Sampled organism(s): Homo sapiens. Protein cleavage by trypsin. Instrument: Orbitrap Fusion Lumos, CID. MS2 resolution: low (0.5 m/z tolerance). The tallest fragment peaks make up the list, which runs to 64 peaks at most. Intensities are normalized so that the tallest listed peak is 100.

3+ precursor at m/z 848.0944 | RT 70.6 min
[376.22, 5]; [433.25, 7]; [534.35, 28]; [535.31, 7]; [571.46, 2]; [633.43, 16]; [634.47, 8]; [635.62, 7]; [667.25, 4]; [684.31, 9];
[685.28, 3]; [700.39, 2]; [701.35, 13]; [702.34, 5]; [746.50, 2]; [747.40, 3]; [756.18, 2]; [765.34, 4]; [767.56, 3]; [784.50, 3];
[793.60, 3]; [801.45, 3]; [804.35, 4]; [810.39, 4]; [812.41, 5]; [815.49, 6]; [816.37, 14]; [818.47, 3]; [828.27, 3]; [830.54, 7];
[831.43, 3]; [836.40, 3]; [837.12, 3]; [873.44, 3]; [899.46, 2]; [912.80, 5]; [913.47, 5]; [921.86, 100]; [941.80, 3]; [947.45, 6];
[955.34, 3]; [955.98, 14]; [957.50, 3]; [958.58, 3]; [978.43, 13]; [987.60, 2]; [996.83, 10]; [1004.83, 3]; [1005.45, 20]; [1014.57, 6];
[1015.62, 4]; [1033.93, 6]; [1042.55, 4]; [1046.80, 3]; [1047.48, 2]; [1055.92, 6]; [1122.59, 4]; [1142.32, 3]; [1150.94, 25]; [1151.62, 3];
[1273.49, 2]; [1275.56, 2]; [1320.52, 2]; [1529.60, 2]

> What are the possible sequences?
NQGC[+57.0215]QLPGSSHSFQGPNLVTGK[+229.1629] - very high

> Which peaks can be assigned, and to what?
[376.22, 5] y1; [433.25, 7] y2; [534.35, 28] y3; [535.31, 7] y3 13C; [571.46, 2] unknown; [633.43, 16] y4; [634.47, 8] y4 13C; [635.62, 7] unknown; [667.25, 4] unknown; [684.31, 9] b6-17;
[685.28, 3] b6-17 13C; [700.39, 2] unknown; [701.35, 13] b6; [702.34, 5] b6 13C; [746.50, 2] y5; [747.40, 3] unknown; [756.18, 2] unknown; [765.34, 4] unknown; [767.56, 3] unknown; [784.50, 3] unknown;
[793.60, 3] unknown; [801.45, 3] unknown; [804.35, 4] unknown; [810.39, 4] unknown; [812.41, 5] unknown; [815.49, 6] unknown; [816.37, 14] unknown; [818.47, 3] unknown; [828.27, 3] unknown; [830.54, 7] unknown;
[831.43, 3] unknown; [836.40, 3] unknown; [837.12, 3] unknown; [873.44, 3] unknown; [899.46, 2] unknown; [912.80, 5] unknown; [913.47, 5] unknown; [921.86, 100] y16^2+; [941.80, 3] unknown; [947.45, 6] unknown;
[955.34, 3] b18^2+; [955.98, 14] unknown; [957.50, 3] y7; [958.58, 3] unknown; [978.43, 13] y17^2+; [987.60, 2] unknown; [996.83, 10] unknown; [1004.83, 3] unknown; [1005.45, 20] b19^2+; [1014.57, 6] y8;
[1015.62, 4] y8 13C; [1033.93, 6] unknown; [1042.55, 4] unknown; [1046.80, 3] unknown; [1047.48, 2] unknown; [1055.92, 6] unknown; [1122.59, 4] unknown; [1142.32, 3] unknown; [1150.94, 25] y20^2+; [1151.62, 3] unknown;
[1273.49, 2] unknown; [1275.56, 2] unknown; [1320.52, 2] unknown; [1529.60, 2] unknown

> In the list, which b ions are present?
b6, b18 and b19.

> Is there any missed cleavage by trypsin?
There are none.

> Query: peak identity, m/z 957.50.
For m/z 957.50, the assignment is y7: the last 7 residues (PNLVTGK), charge 1+.

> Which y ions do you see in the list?
y1, y2, y3, y4, y5, y7, y8, y16, y17 and y20.